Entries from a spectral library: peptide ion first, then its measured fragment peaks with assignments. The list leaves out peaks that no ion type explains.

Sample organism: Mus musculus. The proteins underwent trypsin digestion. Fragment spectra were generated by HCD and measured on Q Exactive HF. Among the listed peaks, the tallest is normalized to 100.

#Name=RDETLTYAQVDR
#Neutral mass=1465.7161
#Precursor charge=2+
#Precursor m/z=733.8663
# Ion m/z	I(rel)	Annotation
136.08	11.71	Y immonium
157.11	11.99	y1-H2O+
158.09	12.16	y1-NH3+
175.12	100.00	y1+
187.14	29.76	internal TL-CO
200.10	21.27	internal AQ
215.14	18.64	internal TL
231.10	9.26	internal ET
255.11	8.40	b2-NH3+
272.14	17.48	b2+
273.12	12.51	y2-NH3+
372.19	7.75	y3-NH3+
383.17	7.40	b3-H2O+
401.17	10.90	b3+
716.35	11.60	b6+
724.86	7.55	p-H2O++
725.35	53.97	p-NH3++
852.42	7.39	y7+
879.42	8.57	b7+
950.46	7.71	b8+
1066.55	8.53	y9+
1078.52	7.40	b9+
1195.60	11.23	y10+
1292.62	27.78	b11+
1310.63	7.76	y11+
Match probability: 99%

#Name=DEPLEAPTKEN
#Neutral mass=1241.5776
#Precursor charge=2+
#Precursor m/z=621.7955
# Ion m/z	I(rel)	Annotation
133.06	31.09	y1+
217.08	56.03	a2+
227.07	11.39	b2-H2O+
244.09	22.22	y2-H2O+
245.08	41.39	b2+
327.20	59.45	internal PTK
340.19	60.54	internal EPL
342.13	28.58	b3+
390.20	17.41	y3+
398.24	13.16	internal APTK
411.22	36.50	internal PLEA
455.22	11.47	b4+
456.25	28.08	internal PTKE
491.25	28.14	y4+
499.76	18.70	y9++
571.27	14.38	y5-NH3+
588.30	100.00	y5+
659.33	67.42	y6+
770.37	25.93	y7-H2O+
788.38	36.54	y7+
901.46	25.84	y8+
998.52	13.73	y9+
Match probability: 99%

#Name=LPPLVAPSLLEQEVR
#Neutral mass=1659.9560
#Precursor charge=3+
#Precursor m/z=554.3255
# Ion m/z	I(rel)	Annotation
143.12	10.03	internal VA-CO
158.09	9.97	y1-NH3+
171.11	11.93	internal VA
173.13	14.23	internal SL-CO
175.12	52.51	y1+
183.15	58.17	a2+
201.12	39.15	internal SL
211.14	61.33	b2+
215.14	22.51	internal LE-CO
240.10	21.89	internal EQ-H2O
243.13	14.60	internal LE
258.11	15.49	internal EQ
268.17	13.44	internal VAP
274.19	58.68	y2+
308.20	23.87	b3+
310.21	21.59	internal PLV
353.18	16.61	internal LEQ-H2O
371.19	21.91	internal LEQ
381.25	13.30	internal PLVA
403.23	16.57	y3+
407.26	34.30	internal PPLV
478.30	38.90	internal PPLVA
514.26	15.12	y4-NH3+
520.35	23.77	b5+
531.29	71.31	y4+
563.39	9.98	a6+
591.39	39.43	b6+
642.32	16.01	y5-H2O+
660.33	100.00	y5+
757.46	21.32	b8-H2O+
773.42	61.22	y6+
775.48	26.82	b8+
888.56	21.55	b9+
1070.58	12.80	y9+
Match probability: 99%